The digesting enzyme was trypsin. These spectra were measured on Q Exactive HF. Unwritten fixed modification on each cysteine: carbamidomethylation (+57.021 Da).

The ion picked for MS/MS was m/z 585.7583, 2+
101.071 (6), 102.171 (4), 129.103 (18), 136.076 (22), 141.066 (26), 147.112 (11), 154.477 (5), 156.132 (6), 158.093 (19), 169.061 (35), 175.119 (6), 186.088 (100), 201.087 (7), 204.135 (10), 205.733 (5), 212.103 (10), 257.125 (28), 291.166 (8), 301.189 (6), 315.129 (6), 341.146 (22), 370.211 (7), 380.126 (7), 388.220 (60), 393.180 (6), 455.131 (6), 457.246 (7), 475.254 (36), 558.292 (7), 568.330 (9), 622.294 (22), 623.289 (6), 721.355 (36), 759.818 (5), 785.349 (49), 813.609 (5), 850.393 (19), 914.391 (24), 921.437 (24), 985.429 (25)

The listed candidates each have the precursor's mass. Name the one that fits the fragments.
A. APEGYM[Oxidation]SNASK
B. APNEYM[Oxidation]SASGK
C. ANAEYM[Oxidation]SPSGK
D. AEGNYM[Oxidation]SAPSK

Result: C, ANAEYM[Oxidation]SPSGK.

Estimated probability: 99%
Interpreted peaks:
147.112 → y1
204.135 → y2
291.166 → y3
388.220 → y4
475.254 → y5
622.294 → y6
785.349 → y7
393.180 → y7^2
914.391 → y8
985.429 → y9
186.088 → b2
257.125 → b3
129.103 → y1-H2O
370.211 → y4-H2O
457.246 → y5-H2O
558.292 → y6-CH4SO
721.355 → y7-CH4SO
850.393 → y8-CH4SO
921.437 → y9-CH4SO
169.061 → b2-NH3
158.093 → a2
201.087 → internal AE
315.129 → internal NAE
136.076 → imm. Y